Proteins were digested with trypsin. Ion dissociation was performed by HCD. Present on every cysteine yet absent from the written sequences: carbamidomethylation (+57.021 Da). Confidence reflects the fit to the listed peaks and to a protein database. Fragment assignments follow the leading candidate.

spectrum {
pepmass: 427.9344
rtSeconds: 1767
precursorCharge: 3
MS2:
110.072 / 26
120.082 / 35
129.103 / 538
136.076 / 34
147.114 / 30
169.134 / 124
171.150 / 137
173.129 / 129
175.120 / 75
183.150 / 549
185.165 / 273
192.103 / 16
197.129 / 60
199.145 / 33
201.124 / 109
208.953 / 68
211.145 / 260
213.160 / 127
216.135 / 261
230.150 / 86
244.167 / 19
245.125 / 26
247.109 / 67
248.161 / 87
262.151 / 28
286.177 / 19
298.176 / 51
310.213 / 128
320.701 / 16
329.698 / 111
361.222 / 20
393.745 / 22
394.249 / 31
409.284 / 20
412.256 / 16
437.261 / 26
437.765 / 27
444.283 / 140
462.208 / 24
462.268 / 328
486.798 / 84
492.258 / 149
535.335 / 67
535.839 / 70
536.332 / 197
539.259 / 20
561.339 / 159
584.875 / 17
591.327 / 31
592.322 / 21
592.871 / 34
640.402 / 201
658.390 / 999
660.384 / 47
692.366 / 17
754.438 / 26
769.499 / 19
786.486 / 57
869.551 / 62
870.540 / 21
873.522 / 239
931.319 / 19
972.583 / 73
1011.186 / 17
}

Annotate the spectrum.
175.120 [y(1) +R], 262.151 [y(2) +S], 361.222 [y(3) +V], 462.268 [y(4) +T], 561.339 [y(5) +V], 658.390 [y(6) +P], 329.698 [y(6)++], 786.486 [y(7) +K], 393.745 [y(7)++], 873.522 [y(8) +S], 437.261 [y(8)++], 972.583 [y(9) +V], 486.798 [y(9)++], 536.332 [y(10)++ +V], 592.871 [y(11)++ +I], 211.145 [b(2) +PI], 310.213 [b(3) +V], 409.284 [b(4) +V], 245.125 [y(2)-NH3], 183.150 [a(2)], 169.134 [internal PV-CO], 171.150 [internal VV-CO], 173.129 [internal VT-CO], 185.165 [internal IV-CO], 197.129 [internal PV], 199.145 [internal VV], 201.124 [internal VT], 213.160 [internal IV], 216.135 [internal SK], 286.177 [internal VVS], 298.176 [internal PVT], 412.256 [internal VSKP], 437.765 [y(8)++ iso1]

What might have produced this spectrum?
PIVVSKPVTVSR, probability 99%

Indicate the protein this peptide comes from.
Zinc finger protein 512B (ZNF512B, Q96KM6), residues 299 to 310.

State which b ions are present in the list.
b2, b3 and b4.

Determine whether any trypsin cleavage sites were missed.
Zero missed sites.